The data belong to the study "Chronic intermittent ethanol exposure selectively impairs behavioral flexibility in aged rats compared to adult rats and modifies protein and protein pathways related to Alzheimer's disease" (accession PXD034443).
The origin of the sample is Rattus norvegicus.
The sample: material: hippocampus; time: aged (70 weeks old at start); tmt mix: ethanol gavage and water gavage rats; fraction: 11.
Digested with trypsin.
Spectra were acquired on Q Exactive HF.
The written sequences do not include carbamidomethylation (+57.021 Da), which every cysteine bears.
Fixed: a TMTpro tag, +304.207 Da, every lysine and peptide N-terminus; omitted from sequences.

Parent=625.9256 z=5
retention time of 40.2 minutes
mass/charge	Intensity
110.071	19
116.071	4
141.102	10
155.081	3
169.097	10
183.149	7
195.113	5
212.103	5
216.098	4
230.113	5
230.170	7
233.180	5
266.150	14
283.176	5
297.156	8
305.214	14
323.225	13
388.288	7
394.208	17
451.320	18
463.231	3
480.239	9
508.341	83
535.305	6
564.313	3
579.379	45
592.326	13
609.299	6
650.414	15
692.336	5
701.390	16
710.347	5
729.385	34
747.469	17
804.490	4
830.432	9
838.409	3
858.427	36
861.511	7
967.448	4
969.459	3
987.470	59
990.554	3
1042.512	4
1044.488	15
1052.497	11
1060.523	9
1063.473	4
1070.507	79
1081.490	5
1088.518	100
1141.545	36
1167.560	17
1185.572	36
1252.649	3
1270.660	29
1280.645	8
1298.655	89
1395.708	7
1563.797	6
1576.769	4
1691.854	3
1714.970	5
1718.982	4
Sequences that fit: {"TEGHEETPLPPAQSQTQEGGPAAGK": 0.99}
PTMs: only the fixed ones | Monoisotopic mass: 3124.5922 Da | Intensity explained: 84% | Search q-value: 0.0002 | Observed mass: 3124.592 Da | Residues whose order the peaks leave open: T1-E2, P11-A12, S14-Q17
Explained peaks: b7 at 1088.518, b9 at 1298.655, y2 at 508.341, b7-H2O at 1070.507, b6 at 987.470, y3 at 579.379, b8 at 1185.572, b5 at 858.427, b4 at 729.385, a9 at 1270.660, imm(H) at 110.071, y1 at 451.320, int. PPAQ at 394.208, b8-H2O at 1167.560, y5 at 747.469, a4 at 701.390, y4 at 650.414, int. PPA at 266.150, cleaved tag at 305.214, b3 at 592.326, int. PA-CO at 141.102, int. PA at 169.097, a7 at 1060.523, a5 at 830.432, b9-H2O at 1280.645, int. PAQ at 297.156, b10 at 1395.708, y7 at 861.511, int. PPAQSQ at 609.299, b2 at 535.305, b12 at 1563.797, int. PP at 195.113, int. GGP at 212.103, int. QT at 230.113, int. QS at 216.098, y6 at 804.490, b6-H2O at 969.459, int. GP at 155.081, y8 at 990.554, b13 at 1691.854